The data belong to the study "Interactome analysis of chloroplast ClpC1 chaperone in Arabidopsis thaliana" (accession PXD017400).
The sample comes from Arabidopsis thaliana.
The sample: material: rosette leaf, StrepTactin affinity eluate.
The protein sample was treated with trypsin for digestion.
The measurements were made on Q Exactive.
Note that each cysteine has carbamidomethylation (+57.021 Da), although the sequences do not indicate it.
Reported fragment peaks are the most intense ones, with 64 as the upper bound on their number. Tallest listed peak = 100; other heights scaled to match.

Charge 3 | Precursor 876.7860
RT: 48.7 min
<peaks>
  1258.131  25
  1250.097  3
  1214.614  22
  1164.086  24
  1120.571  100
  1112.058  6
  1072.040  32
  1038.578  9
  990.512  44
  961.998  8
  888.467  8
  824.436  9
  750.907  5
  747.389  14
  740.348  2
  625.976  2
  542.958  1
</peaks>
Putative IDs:
1) ISTSPYGFQFTVFDFYNAVLRR, 0.99
Elemental formula: C125H178N30O33 | Mass error: +7.2 ppm | Share of listed intensity explained: 93% | Backbone bonds with an ion: 11 of 21 | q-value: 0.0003 | Residues the ladder does not order: T11-D14, F15-R22
Peak assignments: 750.91 -> y12^2+, 824.44 -> y13^2+, 888.47 -> y14^2+, 962.00 -> y15^2+, 990.51 -> y16^2+, 1038.58 -> y8, 1072.04 -> y17^2+, 1112.06 -> y18-NH3^2+, 1120.57 -> y18^2+, 1164.09 -> y19^2+, 1214.61 -> y20^2+, 1258.13 -> y21^2+